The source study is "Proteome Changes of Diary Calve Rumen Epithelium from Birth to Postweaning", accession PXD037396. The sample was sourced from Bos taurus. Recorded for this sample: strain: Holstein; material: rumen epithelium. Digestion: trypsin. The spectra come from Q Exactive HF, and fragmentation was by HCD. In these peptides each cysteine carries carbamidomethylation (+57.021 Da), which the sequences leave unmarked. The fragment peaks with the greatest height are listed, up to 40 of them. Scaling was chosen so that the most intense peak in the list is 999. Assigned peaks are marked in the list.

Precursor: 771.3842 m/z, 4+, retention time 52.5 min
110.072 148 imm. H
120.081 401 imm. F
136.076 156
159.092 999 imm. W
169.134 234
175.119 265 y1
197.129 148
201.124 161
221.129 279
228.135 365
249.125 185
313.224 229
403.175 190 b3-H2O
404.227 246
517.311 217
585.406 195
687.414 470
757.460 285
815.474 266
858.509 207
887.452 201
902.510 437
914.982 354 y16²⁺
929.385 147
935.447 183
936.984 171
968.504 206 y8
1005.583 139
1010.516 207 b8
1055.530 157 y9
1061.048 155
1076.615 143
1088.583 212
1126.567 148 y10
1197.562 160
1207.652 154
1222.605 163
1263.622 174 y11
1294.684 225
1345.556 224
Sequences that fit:
1) FSWIEVTFEN(+0.98)PQVQIHASPEHVVMTR (confidence 0.50)
2) FSWIEVTFENPQVQIHASPEHVVMTR picked at isotope +1 (confidence 0.30)
Deamidation and a 13C precursor both add about 1 Da.